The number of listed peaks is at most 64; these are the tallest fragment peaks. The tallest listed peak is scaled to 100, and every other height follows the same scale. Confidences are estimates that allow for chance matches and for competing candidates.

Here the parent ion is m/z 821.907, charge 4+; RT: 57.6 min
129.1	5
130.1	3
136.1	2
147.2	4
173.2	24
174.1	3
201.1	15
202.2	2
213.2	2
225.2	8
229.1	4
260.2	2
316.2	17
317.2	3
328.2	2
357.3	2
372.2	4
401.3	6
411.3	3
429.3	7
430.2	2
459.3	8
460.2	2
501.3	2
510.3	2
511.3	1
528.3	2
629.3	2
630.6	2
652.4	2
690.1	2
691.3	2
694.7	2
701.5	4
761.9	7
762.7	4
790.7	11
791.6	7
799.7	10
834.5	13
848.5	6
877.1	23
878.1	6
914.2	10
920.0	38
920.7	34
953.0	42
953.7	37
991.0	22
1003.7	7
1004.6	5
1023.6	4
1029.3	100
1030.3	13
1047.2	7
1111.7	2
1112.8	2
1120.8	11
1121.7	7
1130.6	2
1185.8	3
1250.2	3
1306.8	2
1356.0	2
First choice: TVDIVEEESGAPGEEQRRWEEAQLGAASLK, secure, 99%
Monoisotopic mass: 3283.5957 Da; Precursor neutral mass: 3283.599 Da; Stretches of unproven order: T1-V2, G10-A11, P12-S28
Ions assigned:
ion	m/z
y1+ +K	147.2
y2+ +L	260.2
y21+++	761.9
y22++ +S	1185.8
y22+++	790.7
y24+++ +EE	877.1
y25+++ +E	920.0
y26+++ +V	953.0
b2+ +TV	201.1
b3+ +D	316.2
b4+ +I	429.3
b11+	1130.6
y1-H2O+	129.1
b4-H2O+	411.3
b5-H2O+	510.3
a2+	173.2
b17++ or b24+++	914.2
b4+ M+1	430.2

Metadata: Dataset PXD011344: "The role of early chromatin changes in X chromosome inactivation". Organism: Mus musculus. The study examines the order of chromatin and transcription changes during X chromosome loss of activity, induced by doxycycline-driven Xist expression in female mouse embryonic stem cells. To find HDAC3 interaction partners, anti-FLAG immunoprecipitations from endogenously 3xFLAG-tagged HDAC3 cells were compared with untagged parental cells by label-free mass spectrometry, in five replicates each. Recorded for this sample: strain: TX1072 female embryonic stem cell line or derived clone; material: embryonic stem cell nuclear extract; extract: anti-FLAG immunoprecipitation, on-bead digest. Digestion of the proteins employed trypsin. Spectra from Orbitrap Fusion, fragmentation method HCD. Fragment masses are of low resolution, good to about 0.5 m/z.